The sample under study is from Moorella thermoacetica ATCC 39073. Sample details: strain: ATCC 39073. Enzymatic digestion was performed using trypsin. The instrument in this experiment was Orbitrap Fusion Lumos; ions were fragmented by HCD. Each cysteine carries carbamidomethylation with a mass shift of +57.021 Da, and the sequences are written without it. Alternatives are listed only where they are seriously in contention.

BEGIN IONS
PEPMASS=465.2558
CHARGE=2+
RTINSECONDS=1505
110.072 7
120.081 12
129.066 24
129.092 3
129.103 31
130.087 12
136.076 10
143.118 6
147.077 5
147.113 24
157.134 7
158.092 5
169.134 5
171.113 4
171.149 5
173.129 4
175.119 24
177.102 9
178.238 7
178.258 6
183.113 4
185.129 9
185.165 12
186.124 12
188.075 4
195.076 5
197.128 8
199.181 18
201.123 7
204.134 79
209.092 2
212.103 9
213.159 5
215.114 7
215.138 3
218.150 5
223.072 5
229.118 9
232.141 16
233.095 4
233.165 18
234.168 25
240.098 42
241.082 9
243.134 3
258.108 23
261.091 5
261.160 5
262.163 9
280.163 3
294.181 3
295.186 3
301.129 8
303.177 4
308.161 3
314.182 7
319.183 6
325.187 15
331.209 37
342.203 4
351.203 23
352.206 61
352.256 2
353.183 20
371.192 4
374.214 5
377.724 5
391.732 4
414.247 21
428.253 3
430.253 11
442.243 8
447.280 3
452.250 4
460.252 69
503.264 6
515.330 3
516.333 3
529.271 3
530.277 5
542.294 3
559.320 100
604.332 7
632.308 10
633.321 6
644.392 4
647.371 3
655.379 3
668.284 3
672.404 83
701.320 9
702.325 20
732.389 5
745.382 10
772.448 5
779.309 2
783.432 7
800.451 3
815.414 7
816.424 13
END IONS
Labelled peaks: 559.320: y5 | 672.404: y6 | 460.252: y4 | 240.098: b2-18 | 331.209: y3 | 175.119: y1 | 258.108: b2 | 353.183: b3-18 | 232.141: y2 | 241.082: b2-17 | 442.243: y4-18 | 783.432: y7-17 | 215.114: y2-17 | 314.182: y3-17 | 158.092: y1-17 | 452.250: b4-18 | 371.192: b3 | 391.732: y7-18^2 | 342.203: internal IVE | 280.163: y5^2 | 542.294: y5-17 | 655.379: y6-17
Candidates, best first:
1. EQIVEVGR [0.99]
Theoretical neutral mass: 928.4978 Da | Explained intensity: 39% | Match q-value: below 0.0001